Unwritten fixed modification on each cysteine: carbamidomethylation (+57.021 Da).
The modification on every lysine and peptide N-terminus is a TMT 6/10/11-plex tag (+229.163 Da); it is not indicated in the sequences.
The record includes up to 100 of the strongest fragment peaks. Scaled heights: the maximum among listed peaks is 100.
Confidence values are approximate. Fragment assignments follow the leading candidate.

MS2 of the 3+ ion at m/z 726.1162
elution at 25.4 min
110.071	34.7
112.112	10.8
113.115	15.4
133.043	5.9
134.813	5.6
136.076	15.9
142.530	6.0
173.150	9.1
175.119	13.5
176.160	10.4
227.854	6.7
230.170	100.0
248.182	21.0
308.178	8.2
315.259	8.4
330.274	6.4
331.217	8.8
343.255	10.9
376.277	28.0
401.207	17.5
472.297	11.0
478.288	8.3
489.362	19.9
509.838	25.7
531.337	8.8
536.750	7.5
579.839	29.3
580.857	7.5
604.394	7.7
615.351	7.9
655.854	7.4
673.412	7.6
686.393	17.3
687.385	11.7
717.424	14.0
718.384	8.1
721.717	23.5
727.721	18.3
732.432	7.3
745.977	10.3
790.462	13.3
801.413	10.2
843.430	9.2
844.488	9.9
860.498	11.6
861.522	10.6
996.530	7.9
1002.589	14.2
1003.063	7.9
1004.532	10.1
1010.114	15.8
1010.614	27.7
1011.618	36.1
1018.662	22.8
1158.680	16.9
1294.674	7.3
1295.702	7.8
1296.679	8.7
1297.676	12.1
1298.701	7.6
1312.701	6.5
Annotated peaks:
376.277  y1
489.362  y2
604.394  y3
1018.662  y5
509.838  y5^2+
745.977  y7^2+
343.255  b1
472.297  b2
686.393  b4
1158.680  b6
579.839  b6^2+
844.488  b9^2+
315.259  a1
687.385  int VDKN[+0.9840]
230.170  tag ion
Sequences that fit: {"IEVDKN[+0.9840]GKDLK": 0.99}
Molecular formula: C86[13C]16H174N18[15N]4O28
Error: -0.8 ppm
Intensity explained: 38%
Bond coverage: 7 of 10
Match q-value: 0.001
From protein: Versican core protein (VCAN, P13611)
Location: 69-79
Taxon: Homo sapiens
Observed mass: 2175.327 Da
Order taken from the database: V3-D4, K5-N6, G7-K8

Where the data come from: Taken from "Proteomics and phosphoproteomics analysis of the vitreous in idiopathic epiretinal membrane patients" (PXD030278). Biological source: Homo sapiens. Sample conditions: material: vitreous humor. Proteins were subjected to digestion with trypsin. Spectra were acquired by HCD fragmentation; the instrument was Orbitrap Exploris 480.